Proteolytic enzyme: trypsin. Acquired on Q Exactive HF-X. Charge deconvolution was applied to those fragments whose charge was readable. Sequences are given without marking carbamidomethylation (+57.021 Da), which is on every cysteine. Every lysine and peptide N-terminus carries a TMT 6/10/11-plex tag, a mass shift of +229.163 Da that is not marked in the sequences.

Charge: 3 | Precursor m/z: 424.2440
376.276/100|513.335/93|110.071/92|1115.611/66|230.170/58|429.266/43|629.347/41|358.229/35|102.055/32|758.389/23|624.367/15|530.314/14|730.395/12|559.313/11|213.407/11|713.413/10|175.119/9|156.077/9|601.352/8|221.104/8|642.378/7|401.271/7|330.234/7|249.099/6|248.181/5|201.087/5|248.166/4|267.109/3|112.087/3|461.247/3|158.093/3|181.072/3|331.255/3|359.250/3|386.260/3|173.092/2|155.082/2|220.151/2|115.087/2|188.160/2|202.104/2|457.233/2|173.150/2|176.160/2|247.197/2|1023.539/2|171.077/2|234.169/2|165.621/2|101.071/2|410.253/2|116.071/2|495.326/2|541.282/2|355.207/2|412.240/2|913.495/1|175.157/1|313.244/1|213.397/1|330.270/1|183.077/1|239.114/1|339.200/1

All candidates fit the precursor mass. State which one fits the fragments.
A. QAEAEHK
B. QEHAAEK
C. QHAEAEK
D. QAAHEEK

A (QAEAEHK). Matching the b and y ions to the spectrum gives 9 for A, 3 for B, 3 for C and 4 for D.

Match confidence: 99%
Annotated peaks: imm. Q = 101.07 | imm. E = 102.06 | imm. H = 110.07 | internal AE-CO = 173.09 | internal AE-H2O = 183.08 | internal AE = 201.09 | cleaved tag = 230.17 | internal EH-CO = 239.11 | internal EH-H2O = 249.10 | internal EH = 267.11 | a_1 = 330.23 | b_1 = 358.23 | y_1-NH3 = 359.25 | y_1 = 376.28 | a_2 = 401.27 | b_2-NH3 = 412.24 | b_2 = 429.27 | y_2-H2O = 495.33 | y_2 = 513.34 | a_3 = 530.31 | b_3-NH3 = 541.28 | a_4 = 601.35 | y_3-H2O = 624.37 | b_4 = 629.35 | y_3 = 642.38 | y_4 = 713.41 | a_5 = 730.40 | b_5 = 758.39 | y_6 = 913.50